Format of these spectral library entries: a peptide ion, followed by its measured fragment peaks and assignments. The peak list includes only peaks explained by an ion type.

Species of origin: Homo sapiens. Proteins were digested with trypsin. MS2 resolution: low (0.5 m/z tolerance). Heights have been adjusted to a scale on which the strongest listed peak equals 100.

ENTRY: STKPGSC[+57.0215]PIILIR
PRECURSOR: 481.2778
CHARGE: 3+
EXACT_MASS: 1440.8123
Peak m/z | RA [%] | Ion
161.1 | 7 | a2
171.2 | 4 | b2-H2O
175.2 | 14 | y1
189.2 | 8 | b2
288.3 | 14 | y2
359.7 | 4 | b7^2+
362.8 | 17 | y6^2+
384.3 | 8 | y3-NH3
385.2 | 3 | y3-NH3 isotope
401.3 | 33 | y3
514.4 | 100 | y4
515.3 | 27 | y4 isotope
540.3 | 5 | b6-H2O
558.3 | 5 | b6
627.4 | 41 | y5
628.4 | 12 | y5 isotope
718.3 | 20 | b7
719.2 | 7 | b7 isotope
724.5 | 55 | y6
725.5 | 23 | y6 isotope
928.4 | 3 | b9
Est. probability: 0.99

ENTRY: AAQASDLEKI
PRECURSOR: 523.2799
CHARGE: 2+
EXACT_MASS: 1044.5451
Peak m/z | RA [%] | Ion
115.1 | 61 | a2
132.1 | 17 | y1
143.2 | 65 | b2
243.2 | 19 | a3 or y2-NH3
260.2 | 65 | y2
271.1 | 50 | b3
342.2 | 14 | b4
371.2 | 14 | y3-H2O
389.3 | 22 | y3
452.3 | 15 | y8^2+
502.3 | 24 | y4
514.3 | 9 | precursor-H2O^2+
516.2 | 19 | a6
599.3 | 7 | y5-H2O
617.3 | 17 | y5
704.4 | 64 | y6
705.4 | 20 | y6 isotope
757.4 | 9 | y7-H2O
775.4 | 100 | y7
776.4 | 44 | y7 isotope
885.4 | 10 | y8-H2O
886.4 | 42 | y8-NH3 or a9
903.4 | 27 | y8
904.4 | 15 | y8 isotope
Est. probability: 0.99

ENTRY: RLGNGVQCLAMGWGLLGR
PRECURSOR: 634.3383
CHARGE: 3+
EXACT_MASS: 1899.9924
Peak m/z | RA [%] | Ion
159.1 | 35 | imm W
175.1 | 15 | y1
232.1 | 16 | y2
345.2 | 19 | y3
363.2 | 11 | b7^2+
414.7 | 28 | b8^2+
458.3 | 14 | y4
471.2 | 13 | b9^2+
498.2 | 23 | b5
515.3 | 67 | y5
516.3 | 15 | y5 isotope
569.3 | 14 | a6
597.3 | 31 | b6
701.4 | 47 | y6
725.4 | 16 | b7
758.4 | 100 | y7
759.4 | 43 | y7 isotope
828.4 | 52 | b8
829.4 | 17 | b8 isotope
889.5 | 63 | y8
890.5 | 25 | y8 isotope
941.5 | 16 | b9
960.5 | 43 | y9
961.5 | 21 | y9 isotope
1012.5 | 42 | b10
1013.5 | 19 | b10 isotope
1200.6 | 16 | b12
Est. probability: 0.99

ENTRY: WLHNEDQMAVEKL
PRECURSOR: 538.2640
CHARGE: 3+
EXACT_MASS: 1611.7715
Peak m/z | RA [%] | Ion
132.0 | 40 | y1
159.1 | 78 | imm W
219.1 | 31 | b3^2+
260.2 | 100 | y2
272.2 | 33 | a2
371.2 | 46 | y3-H2O
389.2 | 84 | y3
390.1 | 31 | y3 isotope
437.2 | 34 | b3
453.4 | 42 | b7-H2O^2+
488.3 | 46 | y4
559.3 | 95 | y5
560.4 | 33 | y5 isotope
563.4 | 47 | b9^2+
680.3 | 30 | b5
690.3 | 32 | y6
795.4 | 34 | b6
923.3 | 36 | b7
Est. probability: 0.99

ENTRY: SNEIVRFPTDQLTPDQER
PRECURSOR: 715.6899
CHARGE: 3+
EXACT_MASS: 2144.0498
Peak m/z | RA [%] | Ion
175.1 | 21 | y1
202.1 | 29 | b2
314.1 | 23 | b3-NH3
322.6 | 21 | y5^2+
331.1 | 35 | b3
427.2 | 12 | b4-NH3
432.2 | 27 | y3
444.2 | 16 | b4
547.3 | 13 | y4
580.3 | 19 | b10^2+
644.3 | 100 | y5
645.1 | 38 | y5 isotope
699.3 | 16 | b6
745.3 | 61 | y6
746.3 | 23 | y6 isotope
802.4 | 15 | y13^2+
846.4 | 12 | b7
851.4 | 32 | y14^2+
858.4 | 18 | y7
908.3 | 19 | y15^2+
972.4 | 26 | y16^2+
1159.6 | 16 | b10
1287.6 | 11 | b11
Est. probability: 0.99